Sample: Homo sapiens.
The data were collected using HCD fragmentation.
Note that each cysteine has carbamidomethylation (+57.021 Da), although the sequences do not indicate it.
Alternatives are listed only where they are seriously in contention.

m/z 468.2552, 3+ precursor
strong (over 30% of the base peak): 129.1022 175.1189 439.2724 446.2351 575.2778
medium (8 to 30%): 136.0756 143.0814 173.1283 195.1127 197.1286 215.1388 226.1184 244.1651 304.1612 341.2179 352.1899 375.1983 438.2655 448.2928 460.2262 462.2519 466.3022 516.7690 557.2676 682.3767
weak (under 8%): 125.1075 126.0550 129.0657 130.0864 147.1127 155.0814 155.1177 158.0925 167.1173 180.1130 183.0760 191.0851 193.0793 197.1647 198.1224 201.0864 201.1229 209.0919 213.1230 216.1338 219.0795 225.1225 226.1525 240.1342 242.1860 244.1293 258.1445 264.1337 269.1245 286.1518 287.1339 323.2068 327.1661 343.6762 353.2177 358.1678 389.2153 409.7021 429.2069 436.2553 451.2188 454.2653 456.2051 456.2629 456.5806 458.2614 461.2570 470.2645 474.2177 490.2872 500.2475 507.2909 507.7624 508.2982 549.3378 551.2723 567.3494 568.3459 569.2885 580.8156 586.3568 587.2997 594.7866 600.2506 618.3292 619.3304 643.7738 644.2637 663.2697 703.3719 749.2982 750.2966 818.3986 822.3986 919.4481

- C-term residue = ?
  R = arginine.

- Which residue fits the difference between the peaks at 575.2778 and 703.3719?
  The step is 128.0941; lysine (K) has residue mass 128.0950 and matches it.

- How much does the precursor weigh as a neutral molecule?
  The calculation (m/z − 1.00728) × 3 returns 1401.744 Da.

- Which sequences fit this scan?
  LEKITDKEAAER, 95%

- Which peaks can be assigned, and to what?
  143.0814 int. AA, 158.0925 y1-NH3, 175.1189 y1, 183.0760 int. EA-H2O, 201.0864 int. EA, 215.1388 a2, 216.1338 int. DK-CO, 225.1225 b2-H2O, 240.1342 int. EK-H2O, 242.1860 int. KI, 244.1293 int. DK, 258.1445 int. EK, 286.1518 y2-H2O, 287.1339 y2-NH3, 304.1612 y2, 343.6762 y6-NH3++, 352.1899 y6++, 353.2177 b3-H2O, 358.1678 y3-NH3, 375.1983 y3, 409.7021 y7++, 429.2069 y4-NH3, 446.2351 y4, 451.2188 y8-H2O++, 458.2614 int. KITD, 460.2262 y8++, 462.2519 parent-H2O+++, 466.3022 b4-H2O, 470.2645 b8-H2O++, 474.2177 int. TDKE, 507.7624 y9-H2O++, 516.7690 y9++, 557.2676 y5-H2O, 567.3494 b5-H2O, 575.2778 y5, 580.8156 y10++, 682.3767 b6-H2O, 703.3719 y6, 818.3986 y7, 919.4481 y8

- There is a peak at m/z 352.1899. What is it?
  The ion observed at m/z 352.1899 is y6++. It represents the last 6 residues (KEAAER), charge 2+.